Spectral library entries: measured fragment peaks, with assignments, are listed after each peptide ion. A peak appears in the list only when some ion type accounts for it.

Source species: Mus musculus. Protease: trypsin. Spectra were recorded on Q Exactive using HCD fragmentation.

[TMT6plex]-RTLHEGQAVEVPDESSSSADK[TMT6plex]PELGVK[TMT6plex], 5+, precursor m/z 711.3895
<pre>
	m=102.056 h=5 imm. E
	m=185.092 h=9 internal PD-CO
	m=199.072 h=2 internal ES-H2O
	m=199.108 h=4 internal PE-CO
	m=213.087 h=25 internal PD
	m=217.082 h=2 internal ES
	m=227.103 h=9 internal PE
	m=230.170 h=33 cleaved tag
	m=245.077 h=4 internal DE
	m=324.119 h=2 internal PDE-H2O
	m=340.187 h=2 internal PEL
	m=342.130 h=17 internal PDE
	m=369.235 h=4 b4++
	m=376.276 h=24 y1
	m=429.162 h=6 internal PDES
	m=433.757 h=6 b5++
	m=436.276 h=3 y6++
	m=455.318 h=3 internal K[TMT6plex]P
	m=462.267 h=5 b6++
	m=473.293 h=4 internal DK[TMT6plex]
	m=475.344 h=5 y2
	m=517.784 h=3 b7-NH3++
	m=526.297 h=24 b7++
	m=532.367 h=18 y3
	m=544.330 h=3 internal ADK[TMT6plex]
	m=553.305 h=3 b8-NH3++
	m=561.815 h=39 b8++
	m=602.839 h=2 b9-NH3++
	m=611.349 h=27 b9++
	m=614.906 h=37 y7++
	m=631.362 h=3 internal SADK[TMT6plex]
	m=645.450 h=11 y4
	m=666.862 h=2 b10-H2O++
	m=667.359 h=5 b10-NH3++
	m=672.420 h=10 y8++
	m=675.870 h=100 b10++
	m=707.938 h=9 y9++
	m=725.405 h=34 b11++
	m=737.461 h=2 b4
	m=751.453 h=9 y10++
	m=794.969 h=8 y11++
	m=831.445 h=8 b13++
	m=838.489 h=4 y12++
	m=871.546 h=15 y6
	m=882.006 h=3 y13++
	m=895.969 h=2 b14++
	m=896.465 h=3 b14++ 13C
	m=946.526 h=2 y14++
</pre>
Confidence: 99%

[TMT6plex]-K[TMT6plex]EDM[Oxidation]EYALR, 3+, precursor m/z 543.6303
<pre>
	m=102.056 h=4 imm. E
	m=112.088 h=7 imm. R-NH3
	m=136.076 h=19 imm. Y
	m=158.093 h=17 y1-NH3
	m=175.119 h=70 y1
	m=230.171 h=44 cleaved tag
	m=271.177 h=8 y2-NH3
	m=294.218 h=5 b1++
	m=358.739 h=9 b2++
	m=416.254 h=54 b3++
	m=522.296 h=100 prec-CH4SO+++
	m=554.292 h=6 b5++
	m=651.347 h=5 y5
	m=734.385 h=22 y6-CH4SO
</pre>
Confidence: 99%

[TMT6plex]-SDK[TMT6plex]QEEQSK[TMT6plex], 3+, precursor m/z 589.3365
<pre>
	m=230.171 h=100 cleaved tag
	m=289.208 h=5 a1
	m=317.204 h=10 b1
	m=376.276 h=20 y1
	m=395.247 h=7 b3++
	m=432.230 h=56 b2
	m=459.277 h=11 b4++
	m=463.309 h=22 y2
	m=523.799 h=19 b5++
	m=583.665 h=9 prec-NH3+++
	m=591.368 h=14 y3
	m=652.350 h=10 b7++
	m=667.888 h=26 y7++
	m=720.410 h=16 y4
	m=849.452 h=11 y5
</pre>
Confidence: 99%